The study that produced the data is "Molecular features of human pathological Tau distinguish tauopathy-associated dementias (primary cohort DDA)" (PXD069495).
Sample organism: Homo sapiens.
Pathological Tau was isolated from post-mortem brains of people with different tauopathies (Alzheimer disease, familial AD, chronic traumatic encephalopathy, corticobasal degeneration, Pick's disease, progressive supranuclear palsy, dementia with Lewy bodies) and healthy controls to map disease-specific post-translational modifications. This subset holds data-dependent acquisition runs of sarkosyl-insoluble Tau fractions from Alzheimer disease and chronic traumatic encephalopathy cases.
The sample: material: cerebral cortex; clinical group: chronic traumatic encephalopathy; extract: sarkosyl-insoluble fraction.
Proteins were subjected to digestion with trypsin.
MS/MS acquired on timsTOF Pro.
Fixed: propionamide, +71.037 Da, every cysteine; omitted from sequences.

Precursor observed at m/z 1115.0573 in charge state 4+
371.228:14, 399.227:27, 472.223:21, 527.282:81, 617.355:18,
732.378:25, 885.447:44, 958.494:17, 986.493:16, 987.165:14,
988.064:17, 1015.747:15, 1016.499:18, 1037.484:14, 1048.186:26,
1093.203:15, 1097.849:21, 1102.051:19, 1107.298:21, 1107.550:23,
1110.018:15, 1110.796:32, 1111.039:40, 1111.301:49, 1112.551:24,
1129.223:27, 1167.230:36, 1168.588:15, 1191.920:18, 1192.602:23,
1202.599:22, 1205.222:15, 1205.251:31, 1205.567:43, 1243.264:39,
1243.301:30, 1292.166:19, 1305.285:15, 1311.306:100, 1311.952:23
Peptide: GLDLQGFLNDLENAPEFSIVVLHACAHNPTGIDPTPEQWK (uncertain, 60%)
Observed mass: 4456.200 Da
Labelled peaks: 527.282 b5, 885.447 y7, 1111.039 precursor-NH3(4+) 13C, 1167.230 y31(3+), 1110.796 precursor-NH3(4+), 1205.251 y32(3+), 399.227 b4, 1048.186 y28(3+), 1192.602 y21(2+), 958.494 b9, 986.493 y26(3+), 371.228 a4